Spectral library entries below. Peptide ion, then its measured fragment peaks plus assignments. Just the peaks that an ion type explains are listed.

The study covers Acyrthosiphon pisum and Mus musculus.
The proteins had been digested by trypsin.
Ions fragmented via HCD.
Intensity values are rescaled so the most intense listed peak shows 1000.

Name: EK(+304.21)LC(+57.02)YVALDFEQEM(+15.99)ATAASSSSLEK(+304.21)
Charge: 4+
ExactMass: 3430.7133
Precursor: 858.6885
msms:
  120.081: 143  # imm. F
  136.076: 360  # imm. Y
  258.109: 91  # int EQ
  274.122: 92  # int LC(+57.02)
  296.107: 92  # int C(+57.02)Y-CO
  305.215: 129  # tag ion
  324.102: 95  # int C(+57.02)Y
  451.320: 748  # y1
  499.769: 145  # b5++
  549.303: 136  # b6++
  562.353: 422  # b2
  580.363: 1000  # y2
  584.822: 162  # b7++
  657.427: 94  # b3-H2O
  675.437: 305  # b3
  678.375: 94  # y11++
  693.447: 349  # y3
  698.878: 131  # b9++
  780.479: 312  # y4
  835.468: 172  # b4
  867.511: 255  # y5
  954.545: 199  # y6
  998.531: 145  # b5
  1041.576: 249  # y7
  1097.600: 187  # b6
  1112.614: 175  # y8
  1168.637: 141  # b7
Conf.: 0.85
Next best: K(+304.21)ELC(+57.02)YVALDFEQEM(+15.99)ATAASSSSLEK(+304.21): 0.15

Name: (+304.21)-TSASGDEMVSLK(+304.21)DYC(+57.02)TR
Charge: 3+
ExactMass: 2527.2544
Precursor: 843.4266
msms:
  136.076: 244  # imm. Y
  175.119: 296  # y1
  305.215: 174  # tag ion
  406.263: 182  # b1
  493.295: 104  # b2
  564.332: 165  # b3
  599.261: 1000  # y4
  651.364: 96  # b4
  714.288: 188  # y5
  823.412: 400  # b6
  837.756: 164  # precursor-NH3+++
  853.432: 168  # y11++
  952.455: 364  # b7
  965.512: 151  # b13++
  966.010: 232  # b13++ 13C
  1083.495: 195  # b8
  1146.592: 111  # y6
  1182.565: 117  # b9
  1346.707: 270  # y8
  1445.776: 96  # y9
Conf.: 0.99

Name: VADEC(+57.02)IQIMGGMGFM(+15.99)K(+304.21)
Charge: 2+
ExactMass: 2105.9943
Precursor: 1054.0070
msms:
  286.140: 379  # b3
  305.215: 245  # tag ion
  402.181: 411  # int C(+57.02)IQ
  405.108: 513  # int DEC(+57.02)
  415.183: 267  # b4
  451.320: 832  # y1
  476.145: 346  # int ADEC(+57.02)
  534.357: 476  # y2-CH4SO
  575.212: 345  # b5
  598.356: 296  # y2
  688.296: 240  # b6
  738.447: 646  # y4-CH4SO
  802.446: 509  # y4
  816.356: 276  # b7
  869.489: 220  # y5-CH4SO
  926.510: 311  # y6-CH4SO
  983.531: 1000  # y7-CH4SO
  990.502: 218  # y6
  1047.530: 625  # y7
  1114.572: 895  # y8-CH4SO
  1115.575: 907  # y8-CH4SO 13C
  1178.570: 513  # y8
  1179.573: 530  # y8 13C
  1227.656: 302  # y9-CH4SO
  1228.660: 348  # y9-CH4SO 13C
Conf.: 0.99